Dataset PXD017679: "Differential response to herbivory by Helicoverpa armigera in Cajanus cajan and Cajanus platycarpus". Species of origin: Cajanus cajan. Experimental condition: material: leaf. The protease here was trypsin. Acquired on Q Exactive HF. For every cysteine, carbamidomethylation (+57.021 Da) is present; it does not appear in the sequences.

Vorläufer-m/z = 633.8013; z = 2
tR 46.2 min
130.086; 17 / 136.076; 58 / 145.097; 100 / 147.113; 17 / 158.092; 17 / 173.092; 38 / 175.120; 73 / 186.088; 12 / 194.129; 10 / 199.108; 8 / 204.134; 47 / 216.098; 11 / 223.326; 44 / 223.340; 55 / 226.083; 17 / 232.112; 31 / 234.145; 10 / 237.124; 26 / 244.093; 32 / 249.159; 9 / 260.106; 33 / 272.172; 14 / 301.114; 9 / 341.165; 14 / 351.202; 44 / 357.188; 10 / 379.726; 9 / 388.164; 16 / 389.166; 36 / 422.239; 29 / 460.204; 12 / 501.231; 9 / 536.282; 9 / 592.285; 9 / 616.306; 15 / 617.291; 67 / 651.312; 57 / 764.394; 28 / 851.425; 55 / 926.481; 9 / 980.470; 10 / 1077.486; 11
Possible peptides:
* TANESIDNAFGK | 0.99
Error: -0.6 ppm
Cleavages seen: 10 of 11
Observed mass: 1265.588 Da
Stretches of unproven order: T1-A2
Peak assignments:
y1-NH3: 130.086
a2: 145.097
y1: 147.113
internal AN-CO: 158.092
b2: 173.092
internal AN: 186.088
y2: 204.134
internal NE-CO: 216.098
internal NE-H2O: 226.083
internal NE: 244.093
internal DNA: 301.114
y3: 351.202
y4: 422.239
y5: 536.282
y6: 651.312
y7: 764.394
y8: 851.425
y9: 980.470
y10-NH3: 1077.486